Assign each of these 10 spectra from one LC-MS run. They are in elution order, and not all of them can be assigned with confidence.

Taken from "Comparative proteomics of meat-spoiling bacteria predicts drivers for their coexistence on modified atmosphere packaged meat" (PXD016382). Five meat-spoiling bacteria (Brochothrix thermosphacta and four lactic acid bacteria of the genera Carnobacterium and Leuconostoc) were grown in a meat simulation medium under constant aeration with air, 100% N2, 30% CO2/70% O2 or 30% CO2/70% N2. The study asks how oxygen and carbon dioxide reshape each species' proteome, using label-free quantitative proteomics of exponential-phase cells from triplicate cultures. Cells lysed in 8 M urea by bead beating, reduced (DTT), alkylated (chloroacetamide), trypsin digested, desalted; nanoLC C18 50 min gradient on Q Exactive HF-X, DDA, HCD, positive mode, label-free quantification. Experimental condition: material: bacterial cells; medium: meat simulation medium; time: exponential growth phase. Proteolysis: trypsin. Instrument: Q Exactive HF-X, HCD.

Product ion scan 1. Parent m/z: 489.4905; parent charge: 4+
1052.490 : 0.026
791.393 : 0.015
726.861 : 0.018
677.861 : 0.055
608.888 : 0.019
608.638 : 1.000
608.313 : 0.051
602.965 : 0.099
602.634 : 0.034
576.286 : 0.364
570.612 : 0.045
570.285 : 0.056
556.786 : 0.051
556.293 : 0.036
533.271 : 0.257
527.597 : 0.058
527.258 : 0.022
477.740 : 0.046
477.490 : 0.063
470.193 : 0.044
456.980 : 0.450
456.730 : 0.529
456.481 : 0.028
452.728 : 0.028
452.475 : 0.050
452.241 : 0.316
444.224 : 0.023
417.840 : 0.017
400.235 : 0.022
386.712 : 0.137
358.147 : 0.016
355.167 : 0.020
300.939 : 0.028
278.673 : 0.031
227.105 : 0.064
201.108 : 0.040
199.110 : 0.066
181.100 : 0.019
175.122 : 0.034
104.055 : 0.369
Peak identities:
m/z 175.122: y1 +R
m/z 400.235: y3 +PQ
m/z 278.673: y4^2+ +R
m/z 386.712: y6^2+ +SE
m/z 444.224: y7^2+ +N(+0.98)
m/z 556.786: y9^2+ +PQ
m/z 533.271: y13^3+
m/z 576.286: y14^3+ +E
m/z 608.638: y15^3+ +P
m/z 456.730: y15^4+
m/z 358.147: b3 +MPE
m/z 726.861: y12-NH3^2+
m/z 201.108: a2
m/z 199.110: int. PE-CO
m/z 227.105: int. PE
m/z 355.167: int. PEQ
m/z 104.055: imm M
m/z 456.980: y15^4+ 13C
Leading candidate: MPEQNSRPQN(+0.98)SERPQR [tentative, 50%] or MPEQN(+0.98)SRPQNSERPQR [tentative, 40%] or MPEQ(+0.98)NSRPQNSERPQR [speculative, 5%]

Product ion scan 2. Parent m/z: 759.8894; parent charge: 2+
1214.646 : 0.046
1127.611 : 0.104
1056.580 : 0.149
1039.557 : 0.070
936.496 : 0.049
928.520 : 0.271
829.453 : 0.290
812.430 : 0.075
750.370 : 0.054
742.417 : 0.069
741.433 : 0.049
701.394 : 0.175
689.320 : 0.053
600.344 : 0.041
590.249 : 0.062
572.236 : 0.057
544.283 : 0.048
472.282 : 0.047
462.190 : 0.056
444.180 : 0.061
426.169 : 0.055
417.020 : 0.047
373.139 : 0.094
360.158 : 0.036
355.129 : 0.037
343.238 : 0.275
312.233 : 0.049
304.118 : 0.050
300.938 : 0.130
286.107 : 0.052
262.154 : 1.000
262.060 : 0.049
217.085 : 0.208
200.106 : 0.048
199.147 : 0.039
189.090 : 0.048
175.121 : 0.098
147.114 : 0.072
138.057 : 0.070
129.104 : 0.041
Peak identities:
m/z 147.114: y1 +K
m/z 343.238: y3 +PV
m/z 472.282: y4 +E
m/z 600.344: y5 +Q
m/z 701.394: y6 +T
m/z 829.453: y7 +Q
m/z 928.520: y8 +V
m/z 1056.580: y9 +Q
m/z 1127.611: y10 +A
m/z 1214.646: y11 +S
m/z 217.085: b2 +TD
m/z 304.118: b3 +S
m/z 462.190: b5 +SA
m/z 590.249: b6 +Q
m/z 689.320: b7 +V
m/z 129.104: y1-H2O
m/z 812.430: y7-NH3
m/z 1039.557: y9-NH3
m/z 286.107: b3-H2O
m/z 373.139: b4-H2O
m/z 444.180: b5-H2O
m/z 572.236: b6-H2O
m/z 189.090: a2
m/z 200.106: int. AQ
Leading candidate: TDSSAQVQTQEPVK selected as M+1 [firm, 99%]

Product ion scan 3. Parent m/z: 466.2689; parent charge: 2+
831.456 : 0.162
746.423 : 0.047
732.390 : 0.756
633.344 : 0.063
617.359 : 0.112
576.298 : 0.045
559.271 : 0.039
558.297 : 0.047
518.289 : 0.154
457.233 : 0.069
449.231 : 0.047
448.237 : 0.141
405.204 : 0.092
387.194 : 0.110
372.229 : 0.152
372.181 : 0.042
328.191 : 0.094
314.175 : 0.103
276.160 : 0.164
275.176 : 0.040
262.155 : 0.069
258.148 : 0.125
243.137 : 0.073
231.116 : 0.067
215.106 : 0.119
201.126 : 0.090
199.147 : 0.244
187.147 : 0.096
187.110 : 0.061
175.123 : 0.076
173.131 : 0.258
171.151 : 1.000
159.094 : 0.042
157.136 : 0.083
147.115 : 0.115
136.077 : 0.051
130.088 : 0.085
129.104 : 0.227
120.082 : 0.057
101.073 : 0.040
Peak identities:
m/z 147.115: y1 +K
m/z 276.160: y2 +E
m/z 405.204: y3 +E
m/z 518.289: y4 +L
m/z 617.359: y5 +V
m/z 732.390: y6 +D
m/z 831.456: y7 +V
m/z 199.147: b2 +VV
m/z 314.175: b3 +D
m/z 129.104: y1-H2O
m/z 130.088: y1-NH3
m/z 258.148: y2-H2O
m/z 387.194: y3-H2O
m/z 171.151: a2
m/z 187.110: int. VD-CO
m/z 215.106: int. VD
m/z 243.137: int. LE
m/z 328.191: int. DVL
m/z 372.181: int. LEE
m/z 457.233: int. DVLE
Leading candidate: VVDVLEEK selected as M+1 [firm, 99%]

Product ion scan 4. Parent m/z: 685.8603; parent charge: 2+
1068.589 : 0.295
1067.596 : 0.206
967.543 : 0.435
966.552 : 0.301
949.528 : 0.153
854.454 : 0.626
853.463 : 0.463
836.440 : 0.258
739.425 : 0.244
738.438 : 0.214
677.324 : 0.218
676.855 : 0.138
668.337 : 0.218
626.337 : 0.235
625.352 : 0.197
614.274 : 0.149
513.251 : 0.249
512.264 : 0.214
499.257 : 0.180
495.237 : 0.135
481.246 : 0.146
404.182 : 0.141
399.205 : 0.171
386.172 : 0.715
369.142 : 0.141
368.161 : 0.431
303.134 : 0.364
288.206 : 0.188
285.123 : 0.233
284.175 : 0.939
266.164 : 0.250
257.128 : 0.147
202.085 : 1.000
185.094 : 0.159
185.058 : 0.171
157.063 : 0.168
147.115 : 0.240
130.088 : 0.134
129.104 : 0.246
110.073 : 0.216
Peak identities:
m/z 147.115: y1 +K
m/z 284.175: y2 +H
m/z 399.205: y3 +N(+0.98)
m/z 513.251: y4 +N
m/z 626.337: y5 +L
m/z 739.425: y6 +L
m/z 854.454: y7 +D
m/z 967.543: y8 +I
m/z 1068.589: y9 +T
m/z 202.085: b2 +SN
m/z 303.134: b3 +T
m/z 404.182: b4 +T
m/z 129.104: y1-H2O
m/z 130.088: y1-NH3
m/z 266.164: y2-H2O
m/z 495.237: y4-H2O
m/z 836.440: y7-H2O
m/z 949.528: y8-H2O
m/z 185.058: b2-NH3
m/z 285.123: b3-H2O
m/z 386.172: b4-H2O
m/z 499.257: b5-H2O
m/z 614.274: b6-H2O
m/z 676.855: p-H2O^2+
m/z 110.073: imm H
Leading candidate: SNTTIDLLNN(+0.98)HK [good, 90%] or SNTTIDLLNNHK selected as M+1 [speculative, 5%]

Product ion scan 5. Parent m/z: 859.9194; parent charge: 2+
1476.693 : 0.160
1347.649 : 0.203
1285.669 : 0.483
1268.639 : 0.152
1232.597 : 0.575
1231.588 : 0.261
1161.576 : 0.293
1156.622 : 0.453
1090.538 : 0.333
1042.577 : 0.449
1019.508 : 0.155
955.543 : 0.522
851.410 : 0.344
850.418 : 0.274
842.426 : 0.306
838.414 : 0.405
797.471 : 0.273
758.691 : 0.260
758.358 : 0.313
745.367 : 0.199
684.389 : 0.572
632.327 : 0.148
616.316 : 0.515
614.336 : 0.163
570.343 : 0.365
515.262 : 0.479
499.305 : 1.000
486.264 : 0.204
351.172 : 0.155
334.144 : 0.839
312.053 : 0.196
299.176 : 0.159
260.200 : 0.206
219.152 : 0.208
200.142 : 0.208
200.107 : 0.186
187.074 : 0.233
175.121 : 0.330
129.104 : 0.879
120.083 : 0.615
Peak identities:
m/z 260.200: y2 +LK
m/z 1019.508: y9
m/z 1090.538: y10 +A
m/z 1161.576: y11 +A
m/z 1232.597: y12 +A
m/z 1347.649: y13 +D
m/z 1476.693: y14 +E
m/z 129.104: y1-H2O
m/z 851.410: p-NH3^2+
Leading candidate: (+43.01)-AKEDAAADDADLTELK [speculative, 30%]

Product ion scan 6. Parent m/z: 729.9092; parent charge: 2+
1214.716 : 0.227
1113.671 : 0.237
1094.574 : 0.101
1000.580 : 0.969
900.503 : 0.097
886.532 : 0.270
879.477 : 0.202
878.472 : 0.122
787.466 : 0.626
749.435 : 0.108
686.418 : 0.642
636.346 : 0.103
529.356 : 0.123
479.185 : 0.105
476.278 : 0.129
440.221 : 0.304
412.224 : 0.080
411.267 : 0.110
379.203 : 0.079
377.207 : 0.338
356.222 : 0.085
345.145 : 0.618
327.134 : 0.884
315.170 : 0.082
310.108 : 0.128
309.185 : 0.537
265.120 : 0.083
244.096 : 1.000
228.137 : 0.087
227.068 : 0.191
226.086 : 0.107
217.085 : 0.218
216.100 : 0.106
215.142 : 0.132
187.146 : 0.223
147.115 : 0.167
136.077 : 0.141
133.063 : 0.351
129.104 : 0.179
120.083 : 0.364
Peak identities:
m/z 147.115: y1 +K
m/z 377.207: y3 +TE
m/z 476.278: y4 +V
m/z 686.418: y6 +PL
m/z 787.466: y7 +T
m/z 886.532: y8 +V
m/z 1000.580: y9 +N
m/z 1113.671: y10 +I
m/z 1214.716: y11 +T
m/z 244.096: b2 +DQ
m/z 345.145: b3 +T
m/z 129.104: y1-H2O
m/z 226.086: b2-H2O
m/z 227.068: b2-NH3
m/z 327.134: b3-H2O
m/z 440.221: b4-H2O
m/z 216.100: a2
m/z 187.146: int. TI-CO
m/z 215.142: int. TI
m/z 228.137: int. IN
m/z 315.170: int. NVT
m/z 411.267: int. VTPL
m/z 412.224: int. NVTP
Leading candidate: DQTINVTPLVTEK selected as M+1 [firm, 99%]

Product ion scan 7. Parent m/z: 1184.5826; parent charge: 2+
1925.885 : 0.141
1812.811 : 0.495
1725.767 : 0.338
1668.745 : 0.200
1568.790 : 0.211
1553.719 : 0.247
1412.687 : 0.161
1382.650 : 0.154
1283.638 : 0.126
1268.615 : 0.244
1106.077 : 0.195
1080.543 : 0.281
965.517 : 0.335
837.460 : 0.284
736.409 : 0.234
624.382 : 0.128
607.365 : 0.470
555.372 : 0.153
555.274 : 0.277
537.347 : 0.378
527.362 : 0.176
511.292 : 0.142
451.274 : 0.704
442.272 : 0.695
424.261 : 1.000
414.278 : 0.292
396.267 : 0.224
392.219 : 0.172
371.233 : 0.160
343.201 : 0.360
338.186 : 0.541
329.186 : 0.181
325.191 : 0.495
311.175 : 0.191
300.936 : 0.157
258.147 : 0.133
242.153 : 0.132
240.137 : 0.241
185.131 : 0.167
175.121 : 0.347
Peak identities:
m/z 175.121: y1 +R
m/z 338.186: y2 +Y
m/z 451.274: y3 +I
m/z 607.365: y5 +GV
m/z 736.409: y6 +E
m/z 837.460: y7 +T
m/z 965.517: y8 +Q
m/z 1080.543: y9 +D
m/z 1268.615: y11 +GM
m/z 1382.650: y12 +N
m/z 1553.719: y14 +GN
m/z 1668.745: y15 +N(+0.98)
m/z 1725.767: y16 +G
m/z 1812.811: y17 +S
m/z 1925.885: y18 +I
m/z 185.131: b2 +AL
m/z 242.153: b3 +G
m/z 343.201: b4 +T
m/z 442.272: b5 +V
m/z 325.191: b4-H2O
m/z 424.261: b5-H2O
m/z 537.347: b6-H2O
m/z 624.382: b7-H2O
m/z 414.278: a5
m/z 240.137: int. GTV-H2O
m/z 258.147: int. GTV
m/z 371.233: int. LGTV
Leading candidate: ALGTVISGN(+0.98)GNNGMDQTEGVIYR selected as M+1 [good, 90%]

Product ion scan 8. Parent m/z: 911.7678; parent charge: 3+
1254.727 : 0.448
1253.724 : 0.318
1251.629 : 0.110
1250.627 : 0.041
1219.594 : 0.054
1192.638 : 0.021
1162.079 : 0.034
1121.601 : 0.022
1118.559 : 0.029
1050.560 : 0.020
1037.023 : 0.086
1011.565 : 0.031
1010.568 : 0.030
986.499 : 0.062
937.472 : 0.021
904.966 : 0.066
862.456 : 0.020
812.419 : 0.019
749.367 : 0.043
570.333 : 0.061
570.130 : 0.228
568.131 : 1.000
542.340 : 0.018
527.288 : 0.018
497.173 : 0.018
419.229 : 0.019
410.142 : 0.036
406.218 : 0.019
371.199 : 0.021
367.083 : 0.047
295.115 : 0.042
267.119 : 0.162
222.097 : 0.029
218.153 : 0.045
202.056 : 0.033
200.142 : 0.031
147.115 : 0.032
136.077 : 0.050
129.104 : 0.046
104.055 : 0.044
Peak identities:
m/z 147.115: y1 +K
m/z 218.153: y2 +A
m/z 904.966: y16^2+
m/z 986.499: y17^2+ +Y
m/z 1037.023: y18^2+ +T
m/z 1118.559: y19^2+ +Y
m/z 1162.079: y20^2+ +S
m/z 1219.594: y21^2+ +D
m/z 295.115: b2 +MY
m/z 410.142: b3 +D
m/z 497.173: b4 +S
m/z 129.104: y1-H2O
m/z 200.142: y2-H2O
m/z 267.119: a2
m/z 104.055: imm M
m/z 136.077: imm Y
Leading candidate: MYDSYTYGLNSETERLDYEAIAK selected as M+1 [good, 90%]

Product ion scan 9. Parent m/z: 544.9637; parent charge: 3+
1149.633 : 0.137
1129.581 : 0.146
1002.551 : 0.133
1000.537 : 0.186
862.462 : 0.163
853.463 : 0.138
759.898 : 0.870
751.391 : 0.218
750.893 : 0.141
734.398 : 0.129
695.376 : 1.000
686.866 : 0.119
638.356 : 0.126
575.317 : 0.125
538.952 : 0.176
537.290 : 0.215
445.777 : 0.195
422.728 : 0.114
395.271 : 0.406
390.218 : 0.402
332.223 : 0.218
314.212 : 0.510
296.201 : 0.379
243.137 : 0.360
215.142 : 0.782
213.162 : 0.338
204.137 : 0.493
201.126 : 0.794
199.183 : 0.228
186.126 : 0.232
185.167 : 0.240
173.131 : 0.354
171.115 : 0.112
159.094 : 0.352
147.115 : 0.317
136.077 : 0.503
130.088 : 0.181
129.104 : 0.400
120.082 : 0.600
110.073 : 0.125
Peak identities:
m/z 147.115: y1 +K
m/z 204.137: y2 +G
m/z 390.218: y3 +W
m/z 537.290: y4 +F
m/z 638.356: y11^2+
m/z 695.376: y12^2+ +N
m/z 759.898: y13^2+ +E
m/z 243.137: b2 +IE
m/z 129.104: y1-H2O
m/z 130.088: y1-NH3
m/z 186.126: y2-H2O
m/z 686.866: y12-NH3^2+
m/z 750.893: y13-H2O^2+
m/z 751.391: y13-NH3^2+
m/z 215.142: a2
m/z 538.952: p-NH3^3+
m/z 120.082: imm F
m/z 159.094: imm W
Leading candidate: IENSRPGDLLFWGK selected as M+1 [firm, 99%]

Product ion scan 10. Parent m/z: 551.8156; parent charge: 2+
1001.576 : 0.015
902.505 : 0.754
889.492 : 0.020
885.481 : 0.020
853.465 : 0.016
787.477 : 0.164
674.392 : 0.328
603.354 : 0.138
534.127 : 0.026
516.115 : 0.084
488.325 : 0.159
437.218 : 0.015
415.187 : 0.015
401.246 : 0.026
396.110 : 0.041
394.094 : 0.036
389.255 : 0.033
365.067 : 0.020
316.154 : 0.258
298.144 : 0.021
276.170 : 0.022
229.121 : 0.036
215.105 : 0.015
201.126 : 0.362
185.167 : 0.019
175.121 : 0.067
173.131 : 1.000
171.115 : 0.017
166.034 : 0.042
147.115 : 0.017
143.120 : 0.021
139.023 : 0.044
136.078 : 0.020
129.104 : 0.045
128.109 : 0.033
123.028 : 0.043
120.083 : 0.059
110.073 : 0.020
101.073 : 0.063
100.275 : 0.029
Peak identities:
m/z 175.121: y1 +R
m/z 276.170: y2 +T
m/z 389.255: y3 +L
m/z 488.325: y4 +V
m/z 603.354: y5 +D
m/z 674.392: y6 +A
m/z 787.477: y7 +I
m/z 902.505: y8 +D
m/z 1001.576: y9 +V
m/z 201.126: b2 +TV
m/z 316.154: b3 +D
m/z 885.481: y8-NH3
m/z 298.144: b3-H2O
m/z 173.131: a2
m/z 215.105: int. VD
m/z 229.121: int. DI
m/z 415.187: int. DIAD
Leading candidate: TVDIADVLTR [firm, 99%]